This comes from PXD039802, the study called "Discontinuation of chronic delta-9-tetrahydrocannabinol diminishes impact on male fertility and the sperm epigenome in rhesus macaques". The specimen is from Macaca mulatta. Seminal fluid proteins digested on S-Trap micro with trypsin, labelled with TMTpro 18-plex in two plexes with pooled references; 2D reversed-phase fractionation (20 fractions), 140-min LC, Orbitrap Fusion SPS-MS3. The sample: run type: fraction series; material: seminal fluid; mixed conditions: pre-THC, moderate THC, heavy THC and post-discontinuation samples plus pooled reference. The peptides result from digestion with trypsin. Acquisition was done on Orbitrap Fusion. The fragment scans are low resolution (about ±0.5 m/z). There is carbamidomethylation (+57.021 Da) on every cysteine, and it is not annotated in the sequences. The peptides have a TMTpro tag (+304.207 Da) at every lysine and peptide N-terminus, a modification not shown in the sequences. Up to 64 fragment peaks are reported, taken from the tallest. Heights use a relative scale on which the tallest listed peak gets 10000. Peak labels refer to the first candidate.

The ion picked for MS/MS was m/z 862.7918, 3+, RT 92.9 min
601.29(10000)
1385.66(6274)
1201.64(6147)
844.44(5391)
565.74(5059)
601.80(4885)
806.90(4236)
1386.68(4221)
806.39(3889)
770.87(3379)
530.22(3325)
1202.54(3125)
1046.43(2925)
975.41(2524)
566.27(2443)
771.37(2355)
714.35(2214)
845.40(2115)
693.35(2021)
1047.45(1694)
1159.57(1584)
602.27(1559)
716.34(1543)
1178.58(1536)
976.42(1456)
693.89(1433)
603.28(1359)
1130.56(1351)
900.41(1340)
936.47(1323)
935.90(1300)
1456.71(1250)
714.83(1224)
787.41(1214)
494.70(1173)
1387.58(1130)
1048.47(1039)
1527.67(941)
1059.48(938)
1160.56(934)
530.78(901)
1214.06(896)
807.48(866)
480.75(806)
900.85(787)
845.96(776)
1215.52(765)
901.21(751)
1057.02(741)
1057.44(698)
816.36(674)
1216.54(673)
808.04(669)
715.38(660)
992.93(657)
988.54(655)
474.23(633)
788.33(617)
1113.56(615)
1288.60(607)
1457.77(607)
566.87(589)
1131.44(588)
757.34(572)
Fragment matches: y(4) 474.23, y(5) +E 603.28, y(6) +L 716.34, y(7) +A 787.41, y(8) +G 844.44, y(9) +M 975.41, y(10) +A 1046.43, y(11) +L 1159.57, y(12) +E 1288.60, y(13) +P 1385.66, y(13)^2 693.35, y(14) +A 1456.71, y(15) +A 1527.67, b(6) 988.54, b(6)^2 494.70, b(7) +A 1059.48, b(7)^2 530.22, b(8) +A 1130.56, b(8)^2 565.74, b(9) +A 1201.64, b(9)^2 601.29, b(11)^2 +PE 714.35, b(12)^2 +L 770.87, b(13)^2 +A 806.90, b(15)^2 +MG 900.41, b(16)^2 +A 936.47, b(18)^2 +LE 1057.02, b(20)^2 +LE 1178.58, b(4)-18 757.34, y(7) isotope 788.33, y(8) isotope 845.40, y(9) isotope 976.42, y(10) isotope 1047.45, b(8) isotope 1131.44, y(11) isotope 1160.56, b(9) isotope 1202.54, y(13) isotope 1386.68, y(14) isotope 1457.77
Best candidate: RDAQNVAAAPELAMGALELEGR - secure, 99%
Molecular formula: C103[13C]7H185N31[15N]2O36S
Monoisotopic mass: 2585.3556 Da
Error: -0.8 ppm
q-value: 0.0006
Order not fixed by the main ion series: R1-V6, L19-E20, G21-R22